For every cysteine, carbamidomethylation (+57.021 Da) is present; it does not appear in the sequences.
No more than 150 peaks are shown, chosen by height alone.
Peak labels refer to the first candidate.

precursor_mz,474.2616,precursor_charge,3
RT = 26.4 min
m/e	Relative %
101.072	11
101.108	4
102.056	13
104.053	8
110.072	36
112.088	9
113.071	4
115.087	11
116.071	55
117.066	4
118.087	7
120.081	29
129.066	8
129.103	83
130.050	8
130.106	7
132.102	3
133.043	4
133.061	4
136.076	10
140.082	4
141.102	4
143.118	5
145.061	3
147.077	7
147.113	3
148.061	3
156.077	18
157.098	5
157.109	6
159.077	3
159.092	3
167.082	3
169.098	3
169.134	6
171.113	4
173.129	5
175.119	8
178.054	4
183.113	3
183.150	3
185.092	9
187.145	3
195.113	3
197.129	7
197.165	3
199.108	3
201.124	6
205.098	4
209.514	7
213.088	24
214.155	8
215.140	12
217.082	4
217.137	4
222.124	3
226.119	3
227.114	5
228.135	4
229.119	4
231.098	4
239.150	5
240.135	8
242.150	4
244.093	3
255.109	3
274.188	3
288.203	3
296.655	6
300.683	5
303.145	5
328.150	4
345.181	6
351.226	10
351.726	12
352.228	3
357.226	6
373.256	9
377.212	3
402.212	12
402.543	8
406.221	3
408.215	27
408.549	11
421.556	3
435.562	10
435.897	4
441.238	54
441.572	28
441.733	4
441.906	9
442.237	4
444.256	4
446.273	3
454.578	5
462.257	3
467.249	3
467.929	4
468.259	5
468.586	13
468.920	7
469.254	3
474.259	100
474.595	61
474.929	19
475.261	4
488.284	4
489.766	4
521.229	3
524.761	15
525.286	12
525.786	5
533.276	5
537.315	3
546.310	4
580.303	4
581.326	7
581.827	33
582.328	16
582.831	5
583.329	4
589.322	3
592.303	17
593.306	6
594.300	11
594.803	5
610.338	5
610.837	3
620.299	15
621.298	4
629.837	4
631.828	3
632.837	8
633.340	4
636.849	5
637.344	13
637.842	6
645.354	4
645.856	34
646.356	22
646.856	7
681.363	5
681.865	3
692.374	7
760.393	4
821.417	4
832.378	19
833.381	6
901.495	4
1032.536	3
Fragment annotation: 118.09 = y1 +V, 373.26 = y3 +RV, 488.28 = y4 +D, 692.37 = y6 +GF, 821.42 = y7 +E, 589.32 = y10++ +ISR, 632.84 = y11++ +S, 357.23 = b3 +RSI, 444.26 = b4 +S, 300.68 = b5++ +R, 467.25 = b8++ +EGF, 524.76 = b9++ +D, 227.11 = b2-NH3, 594.30 = b10-NH3++, 468.26 = precursor-H2O+++, 468.59 = precursor-NH3+++, 474.26 = precursor+++, 102.06 = imm. E, 112.09 = imm. R-NH3, 120.08 = imm. F, 468.92 = precursor-NH3+++ M+1, 469.25 = precursor-NH3+++ M+2, 474.60 = precursor+++ M+1, 474.93 = precursor+++ M+2, 475.26 = precursor+++ M+3, 594.80 = b10-NH3++ M+1, 633.34 = y11++ M+1
Best hit: RSISREGFDRVV (0.98)
Theoretical neutral mass: 1419.7583 Da; Precursor mass error: +3.3 ppm; Intensity explained: 26%; Order taken from the database: G7-F8, R10-V11

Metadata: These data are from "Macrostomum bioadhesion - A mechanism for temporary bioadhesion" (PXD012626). Sample origin: Macrostomum lignano. Experimental condition: strain: DV1; material: tail tissue; extract: deglycosylated. The protein sample was treated with Lys-N for digestion. Data were collected with HCD fragmentation on Q Exactive.